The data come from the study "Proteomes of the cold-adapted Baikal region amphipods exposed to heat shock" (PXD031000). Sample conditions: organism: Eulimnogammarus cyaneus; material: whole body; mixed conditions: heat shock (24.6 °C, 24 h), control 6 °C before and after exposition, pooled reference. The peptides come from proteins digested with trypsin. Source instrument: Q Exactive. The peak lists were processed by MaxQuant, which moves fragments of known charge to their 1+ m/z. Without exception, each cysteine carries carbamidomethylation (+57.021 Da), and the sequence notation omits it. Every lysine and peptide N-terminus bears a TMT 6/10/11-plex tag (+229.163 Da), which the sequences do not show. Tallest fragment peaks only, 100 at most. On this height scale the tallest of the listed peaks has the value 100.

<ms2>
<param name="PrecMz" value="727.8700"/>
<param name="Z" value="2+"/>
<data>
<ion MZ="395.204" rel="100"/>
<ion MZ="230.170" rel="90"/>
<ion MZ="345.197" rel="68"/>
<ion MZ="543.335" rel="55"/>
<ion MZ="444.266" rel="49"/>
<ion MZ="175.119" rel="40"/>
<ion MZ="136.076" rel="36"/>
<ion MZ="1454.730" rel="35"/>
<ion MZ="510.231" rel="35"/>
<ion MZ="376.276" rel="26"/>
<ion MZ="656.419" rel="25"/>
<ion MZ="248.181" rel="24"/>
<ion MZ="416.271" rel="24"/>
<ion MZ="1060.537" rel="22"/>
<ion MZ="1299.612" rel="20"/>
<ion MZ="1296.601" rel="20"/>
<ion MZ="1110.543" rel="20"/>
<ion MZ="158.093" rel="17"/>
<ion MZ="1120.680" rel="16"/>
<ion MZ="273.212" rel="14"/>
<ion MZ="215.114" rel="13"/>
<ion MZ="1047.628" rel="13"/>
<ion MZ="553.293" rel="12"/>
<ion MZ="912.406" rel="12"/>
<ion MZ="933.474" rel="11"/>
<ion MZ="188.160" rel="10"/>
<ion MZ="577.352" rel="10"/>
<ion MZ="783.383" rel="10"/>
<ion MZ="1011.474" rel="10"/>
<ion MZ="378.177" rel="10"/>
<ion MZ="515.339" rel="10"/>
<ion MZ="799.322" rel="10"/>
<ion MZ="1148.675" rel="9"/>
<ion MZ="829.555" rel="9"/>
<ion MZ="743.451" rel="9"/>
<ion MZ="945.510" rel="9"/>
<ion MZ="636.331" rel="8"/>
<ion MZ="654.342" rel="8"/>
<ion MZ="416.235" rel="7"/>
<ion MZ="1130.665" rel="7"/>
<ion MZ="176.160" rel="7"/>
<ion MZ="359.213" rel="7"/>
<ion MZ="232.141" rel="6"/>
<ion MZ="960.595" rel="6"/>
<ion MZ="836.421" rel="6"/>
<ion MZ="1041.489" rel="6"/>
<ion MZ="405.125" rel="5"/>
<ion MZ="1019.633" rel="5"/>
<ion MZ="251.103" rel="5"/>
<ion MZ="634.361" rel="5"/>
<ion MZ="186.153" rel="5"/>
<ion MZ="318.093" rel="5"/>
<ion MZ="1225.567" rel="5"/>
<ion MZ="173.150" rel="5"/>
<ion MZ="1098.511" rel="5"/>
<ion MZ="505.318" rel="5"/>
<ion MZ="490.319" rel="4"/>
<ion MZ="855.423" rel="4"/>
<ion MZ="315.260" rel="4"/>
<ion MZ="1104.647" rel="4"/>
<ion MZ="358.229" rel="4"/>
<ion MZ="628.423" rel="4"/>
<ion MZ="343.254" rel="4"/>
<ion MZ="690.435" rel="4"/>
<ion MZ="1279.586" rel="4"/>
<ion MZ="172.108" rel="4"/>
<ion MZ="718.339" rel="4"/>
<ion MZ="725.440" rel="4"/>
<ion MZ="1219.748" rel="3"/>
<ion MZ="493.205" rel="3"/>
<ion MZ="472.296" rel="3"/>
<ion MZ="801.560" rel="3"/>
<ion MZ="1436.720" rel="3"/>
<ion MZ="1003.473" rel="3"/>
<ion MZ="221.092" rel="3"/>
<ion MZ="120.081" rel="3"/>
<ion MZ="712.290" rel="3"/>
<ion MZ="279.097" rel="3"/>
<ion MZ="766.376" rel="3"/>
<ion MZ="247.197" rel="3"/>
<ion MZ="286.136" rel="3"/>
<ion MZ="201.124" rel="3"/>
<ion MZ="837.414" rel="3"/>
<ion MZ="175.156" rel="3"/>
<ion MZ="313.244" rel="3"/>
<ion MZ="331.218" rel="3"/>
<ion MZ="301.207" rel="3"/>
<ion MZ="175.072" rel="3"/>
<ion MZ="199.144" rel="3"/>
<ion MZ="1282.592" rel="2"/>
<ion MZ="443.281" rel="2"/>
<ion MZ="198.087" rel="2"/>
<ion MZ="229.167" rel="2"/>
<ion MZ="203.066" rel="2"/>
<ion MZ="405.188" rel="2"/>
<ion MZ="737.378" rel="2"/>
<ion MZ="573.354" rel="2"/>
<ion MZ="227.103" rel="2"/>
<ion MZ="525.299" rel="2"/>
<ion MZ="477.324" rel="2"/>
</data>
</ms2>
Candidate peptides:
  DVVLSSDDYGR, confident, 99%
Elemental formula: C59[13C]4H100N15[15N]O23; Backbone bonds with an ion: 9 of 10; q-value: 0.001; Observed mass: 1453.725 Da
Identified fragments:
| m/z | ion |
|---|---|
| 136.08 | imm Y |
| 158.09 | y1-NH3 |
| 175.07 | int. SS |
| 175.12 | y1 |
| 199.14 | int. VV |
| 201.12 | int. LS |
| 203.07 | int. SD |
| 215.11 | y2-NH3 |
| 221.09 | int. YG |
| 230.17 | intact tag |
| 232.14 | y2 |
| 251.10 | int. DY-CO |
| 279.10 | int. DY |
| 318.09 | int. SDD |
| 345.20 | b1 |
| 378.18 | y3-NH3 |
| 395.20 | y3 |
| 405.13 | int. SSDD |
| 416.27 | a2 |
| 444.27 | b2 |
| 493.21 | y4-NH3 |
| 510.23 | y4 |
| 515.34 | a3 |
| 543.34 | b3 |
| 628.42 | a4 |
| 656.42 | b4 |
| 712.29 | y6 |
| 725.44 | b5-H2O |
| 743.45 | b5 |
| 799.32 | y7 |
| 912.41 | y8 |
| 945.51 | b7 |
| 1011.47 | y9 |
| 1060.54 | b8 |
| 1110.54 | y10 |
| 1454.73 | precursor |